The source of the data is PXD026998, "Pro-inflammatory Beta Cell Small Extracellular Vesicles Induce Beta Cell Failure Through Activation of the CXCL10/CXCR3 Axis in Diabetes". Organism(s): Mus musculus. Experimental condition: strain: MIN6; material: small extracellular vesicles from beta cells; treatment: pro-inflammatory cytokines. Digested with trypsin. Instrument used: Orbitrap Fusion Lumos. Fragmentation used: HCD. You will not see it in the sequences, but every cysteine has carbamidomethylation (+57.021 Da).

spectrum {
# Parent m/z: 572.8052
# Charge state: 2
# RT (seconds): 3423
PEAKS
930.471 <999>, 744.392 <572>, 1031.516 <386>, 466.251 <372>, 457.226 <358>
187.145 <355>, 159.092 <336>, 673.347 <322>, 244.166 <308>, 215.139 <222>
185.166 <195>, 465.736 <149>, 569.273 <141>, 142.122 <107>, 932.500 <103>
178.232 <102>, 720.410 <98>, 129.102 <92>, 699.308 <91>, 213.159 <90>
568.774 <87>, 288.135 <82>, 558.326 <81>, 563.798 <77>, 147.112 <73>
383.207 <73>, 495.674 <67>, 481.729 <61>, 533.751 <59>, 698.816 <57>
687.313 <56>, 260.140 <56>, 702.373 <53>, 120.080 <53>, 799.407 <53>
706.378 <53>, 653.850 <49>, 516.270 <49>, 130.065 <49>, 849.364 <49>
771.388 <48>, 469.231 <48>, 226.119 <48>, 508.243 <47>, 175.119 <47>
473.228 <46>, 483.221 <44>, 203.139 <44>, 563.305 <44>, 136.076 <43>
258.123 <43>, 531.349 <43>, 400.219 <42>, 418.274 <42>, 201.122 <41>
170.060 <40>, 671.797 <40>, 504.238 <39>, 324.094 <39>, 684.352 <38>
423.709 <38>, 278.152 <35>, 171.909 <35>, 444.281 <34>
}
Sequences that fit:
1. ITWADNSLPK: 99%
Modifications: none | Theoretical neutral mass: 1143.5924 Da | Error: +3.0 ppm | Share of listed intensity explained: 63% | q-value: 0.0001 | Source protein: Neogenin (Neo1, P97798) | Location: 903-912 | Residues the ladder does not order: S7-L8
Fragment matches: y1-18 129.102, y1 147.112, imm(W) 159.092, a2 187.145, int SL 201.122, b2 215.139, y2 244.166, int WA 258.123, int TW-28 260.140, int TW 288.135, b3-18 383.207, y4 444.281, y8-17^2 457.226, y8^2 465.736, y9^2 516.270, y5 558.326, p-18^2 563.798, b5-18 569.273, y6 673.347, y7 744.392, y8 930.471, y9 1031.516